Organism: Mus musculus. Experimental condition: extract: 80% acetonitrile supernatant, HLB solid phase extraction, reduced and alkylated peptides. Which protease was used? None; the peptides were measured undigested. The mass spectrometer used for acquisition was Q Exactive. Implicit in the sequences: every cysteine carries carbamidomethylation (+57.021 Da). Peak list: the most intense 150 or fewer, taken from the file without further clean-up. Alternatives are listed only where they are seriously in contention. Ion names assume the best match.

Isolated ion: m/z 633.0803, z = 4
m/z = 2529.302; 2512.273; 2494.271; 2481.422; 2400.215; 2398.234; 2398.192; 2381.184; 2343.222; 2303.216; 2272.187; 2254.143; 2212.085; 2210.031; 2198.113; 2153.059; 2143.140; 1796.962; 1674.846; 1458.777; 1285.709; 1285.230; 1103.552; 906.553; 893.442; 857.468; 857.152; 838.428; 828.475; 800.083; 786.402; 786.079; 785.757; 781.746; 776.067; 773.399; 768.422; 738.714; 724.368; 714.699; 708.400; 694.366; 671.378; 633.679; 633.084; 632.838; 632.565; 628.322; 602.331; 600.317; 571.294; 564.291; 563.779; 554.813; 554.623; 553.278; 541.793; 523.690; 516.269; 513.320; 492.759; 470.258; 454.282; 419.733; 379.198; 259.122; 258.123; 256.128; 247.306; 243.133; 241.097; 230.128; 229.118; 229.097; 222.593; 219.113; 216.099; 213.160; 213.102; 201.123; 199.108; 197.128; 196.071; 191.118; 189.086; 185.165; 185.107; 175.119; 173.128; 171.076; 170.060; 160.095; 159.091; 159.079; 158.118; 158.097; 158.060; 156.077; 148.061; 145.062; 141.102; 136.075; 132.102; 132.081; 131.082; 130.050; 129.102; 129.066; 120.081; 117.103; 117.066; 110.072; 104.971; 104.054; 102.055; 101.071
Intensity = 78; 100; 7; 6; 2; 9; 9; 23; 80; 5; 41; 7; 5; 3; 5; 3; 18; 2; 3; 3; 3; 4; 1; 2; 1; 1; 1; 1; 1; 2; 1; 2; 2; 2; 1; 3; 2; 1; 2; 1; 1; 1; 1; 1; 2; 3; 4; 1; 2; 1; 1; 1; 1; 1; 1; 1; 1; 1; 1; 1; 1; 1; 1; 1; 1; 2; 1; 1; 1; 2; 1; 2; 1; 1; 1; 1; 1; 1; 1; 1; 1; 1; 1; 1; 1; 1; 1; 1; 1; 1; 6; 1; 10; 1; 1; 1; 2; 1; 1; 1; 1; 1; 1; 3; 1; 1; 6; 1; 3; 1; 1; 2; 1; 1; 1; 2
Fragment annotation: 2343.22 y20, 2529.30 precursor, 2272.19 y19, 2381.18 b20-NH3, 2143.14 y18, 159.09 imm(W), 2398.19 b20, 2254.14 y19-H2O, 2153.06 b18-NH3, 773.40 y13(2+), 1458.78 y12, 1674.85 y14, 110.07 imm(H), 800.08 b20(3+), 230.13 a2, 243.13 y2-H2O, 781.75 y20(3+), 101.07 imm(Q), 633.08 precursor(4+), 102.06 imm(E), 258.12 b2, 694.37 y11(2+), 1103.55 y9, 893.44 y15-NH3(2+), 201.12 int. VE-CO, 132.10 y1, 419.73 b7-NH3(2+), 492.76 b8(2+), 229.12 int. VE, 160.10 imm(W) iso1
Suggested sequence: WAELRAKESAQRPSHREHVEL - 0.90
PTMs: none
Formula: C109H173N37O33
Theoretical neutral mass: 2528.2997 Da
Precursor error: -3.0 ppm
Protein: Carboxylesterase 1D (Ces1d, Q8VCT4)
Taxon: Mus musculus
Neutral mass: 2528.292 Da